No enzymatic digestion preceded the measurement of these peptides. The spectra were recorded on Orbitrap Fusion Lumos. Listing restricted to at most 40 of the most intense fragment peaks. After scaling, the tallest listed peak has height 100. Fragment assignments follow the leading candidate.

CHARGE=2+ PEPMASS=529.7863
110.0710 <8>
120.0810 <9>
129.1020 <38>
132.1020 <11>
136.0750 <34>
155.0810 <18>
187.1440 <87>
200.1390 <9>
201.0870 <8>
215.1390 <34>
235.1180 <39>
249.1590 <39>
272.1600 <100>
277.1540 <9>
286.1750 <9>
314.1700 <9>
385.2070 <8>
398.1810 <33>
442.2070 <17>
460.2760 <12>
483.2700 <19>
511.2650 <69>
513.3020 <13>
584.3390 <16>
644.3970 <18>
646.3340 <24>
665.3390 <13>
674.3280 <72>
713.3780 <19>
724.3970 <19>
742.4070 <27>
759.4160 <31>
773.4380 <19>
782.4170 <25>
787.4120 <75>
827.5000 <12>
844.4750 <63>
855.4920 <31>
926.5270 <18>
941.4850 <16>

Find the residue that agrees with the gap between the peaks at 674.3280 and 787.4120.
The separation is 113.0840, consistent with leucine or isoleucine (L/I) at residue mass 113.0841.

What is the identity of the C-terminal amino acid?
Residue: valine (V).

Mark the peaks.
y3 +PGV 272.1600, y7 782.4170, b2 +YL 277.1540, b4 +PH 511.2650, b5 +Y 674.3280, b6 +I 787.4120, b8 +PG 941.4850, b6-18^2 385.2070, a2 249.1590, a4 483.2700, a5 646.3340, a6 759.4160, internal PG 155.0810, internal PH 235.1180, internal PHY 398.1810, internal PHYIPG 665.3390, H immonium 110.0710, Y immonium 136.0750

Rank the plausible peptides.
YLPHYIPGV
Posterior probability: 99%

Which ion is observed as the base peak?
Ion y3 is the peak at m/z 272.1600: the last 3 residues (PGV), charge 1+.

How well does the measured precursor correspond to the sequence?
The calculated m/z equals 529.7871; accordingly, the error equals -1.5 ppm.